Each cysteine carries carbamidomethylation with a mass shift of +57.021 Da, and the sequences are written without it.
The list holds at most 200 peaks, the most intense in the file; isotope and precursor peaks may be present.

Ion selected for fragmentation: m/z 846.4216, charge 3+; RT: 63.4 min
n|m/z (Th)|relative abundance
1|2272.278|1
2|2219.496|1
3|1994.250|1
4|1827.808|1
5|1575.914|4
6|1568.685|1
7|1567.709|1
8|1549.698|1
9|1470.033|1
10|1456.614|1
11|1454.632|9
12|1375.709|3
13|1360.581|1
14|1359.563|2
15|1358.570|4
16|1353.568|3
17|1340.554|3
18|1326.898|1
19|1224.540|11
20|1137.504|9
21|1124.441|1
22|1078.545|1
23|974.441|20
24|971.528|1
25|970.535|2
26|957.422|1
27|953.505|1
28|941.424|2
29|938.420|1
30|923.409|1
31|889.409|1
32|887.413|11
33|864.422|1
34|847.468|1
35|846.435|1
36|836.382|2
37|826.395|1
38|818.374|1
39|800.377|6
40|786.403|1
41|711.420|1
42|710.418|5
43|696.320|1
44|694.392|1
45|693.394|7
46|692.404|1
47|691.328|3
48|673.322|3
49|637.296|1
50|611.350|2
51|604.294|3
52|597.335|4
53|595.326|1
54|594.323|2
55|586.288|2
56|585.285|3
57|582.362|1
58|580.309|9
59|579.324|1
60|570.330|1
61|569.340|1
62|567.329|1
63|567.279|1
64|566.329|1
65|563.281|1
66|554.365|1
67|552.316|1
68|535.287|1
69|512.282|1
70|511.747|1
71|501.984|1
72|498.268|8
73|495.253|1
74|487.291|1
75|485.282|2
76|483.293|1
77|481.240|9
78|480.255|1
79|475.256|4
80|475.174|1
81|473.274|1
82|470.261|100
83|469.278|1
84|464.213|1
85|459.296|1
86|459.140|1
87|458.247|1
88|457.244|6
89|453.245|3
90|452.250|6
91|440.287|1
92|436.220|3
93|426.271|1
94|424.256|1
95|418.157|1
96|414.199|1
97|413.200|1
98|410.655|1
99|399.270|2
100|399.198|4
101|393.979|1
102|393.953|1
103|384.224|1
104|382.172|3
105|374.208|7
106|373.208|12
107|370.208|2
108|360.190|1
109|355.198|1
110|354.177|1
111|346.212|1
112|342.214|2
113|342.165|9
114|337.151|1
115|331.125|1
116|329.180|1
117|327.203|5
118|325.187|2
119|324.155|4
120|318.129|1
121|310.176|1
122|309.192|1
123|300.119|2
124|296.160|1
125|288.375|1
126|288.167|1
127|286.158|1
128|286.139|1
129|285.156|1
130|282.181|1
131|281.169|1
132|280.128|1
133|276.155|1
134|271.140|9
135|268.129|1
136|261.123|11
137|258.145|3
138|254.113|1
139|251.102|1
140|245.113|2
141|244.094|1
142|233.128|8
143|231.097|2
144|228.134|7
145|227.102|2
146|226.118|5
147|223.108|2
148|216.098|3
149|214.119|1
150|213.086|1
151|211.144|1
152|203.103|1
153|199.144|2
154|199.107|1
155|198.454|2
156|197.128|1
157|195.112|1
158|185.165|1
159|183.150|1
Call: GNVQVVIPYLTESYSSSQDPPEK, confident, 99%
PTMs: none; Error: +3.8 ppm; Share of listed intensity explained: 76%; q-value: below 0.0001; Source protein: E1 ubiquitin-activating enzyme (A0A3Q0KRK3); Taxon: Schistosoma mansoni; Residues the ladder does not order: G1-V3, P8-Y9, S17-Q18, E22-K23
Explained peaks: {"183.150": "IP-CO internal", "195.112": "PP internal", "199.107": "PE-CO internal", "199.144": "VV internal", "203.103": "TE-CO internal", "211.144": "IP internal", "213.086": "DP internal", "214.119": "NV internal", "216.098": "SQ internal", "223.108": "SY-CO internal", "227.102": "PE internal", "228.134": "VQ internal", "231.097": "TE internal", "233.128": "PY-CO internal", "244.094": "QD internal", "251.102": "SY internal", "254.113": "b3-NH3", "258.145": "y2-H2O", "261.123": "PY internal", "271.140": "b3", "276.155": "y2", "300.119": "TES-H2O internal", "318.129": "TES internal", "324.155": "PPE internal", "327.203": "VQV internal", "331.125": "SQD internal", "355.198": "y3-H2O", "373.208": "y3", "374.208": "IPY internal", "382.172": "b4-NH3", "399.198": "b4", "418.157": "SSQD internal", "426.271": "VQVV internal", "440.287": "QVVI internal", "452.250": "y4-H2O", "470.261": "y4", "473.274": "VIPY internal", "475.256": "PYLT internal", "480.255": "b5-H2O", "481.240": "b5-NH3", "487.291": "IPYL internal", "498.268": "b5", "567.279": "y5-H2O", "569.340": "a6", "579.324": "b6-H2O", "580.309": "b6-NH3", "585.285": "y5", "586.288": "y5 iso1", "597.335": "b6", "604.294": "PYLTE internal", "691.328": "PYLTES internal", "692.404": "b7-H2O", "693.394": "b7-NH3", "694.392": "b7-NH3 iso1", "696.320": "y6-NH3", "710.418": "b7", "711.420": "b7 iso1", "800.377": "y7", "887.413": "y8", "953.505": "b9-NH3", "957.422": "y9-NH3", "970.535": "b9", "974.441": "y9", "1137.504": "y10", "1224.540": "y11", "1353.568": "y12", "1454.632": "y13", "1549.698": "y14-H2O", "1567.709": "y14"}

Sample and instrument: Derived from Schistosoma mansoni. Recorded for this sample: material: esophageal fragment; time: adult, 45 days after mouse infection. Proteolysis was carried out with trypsin.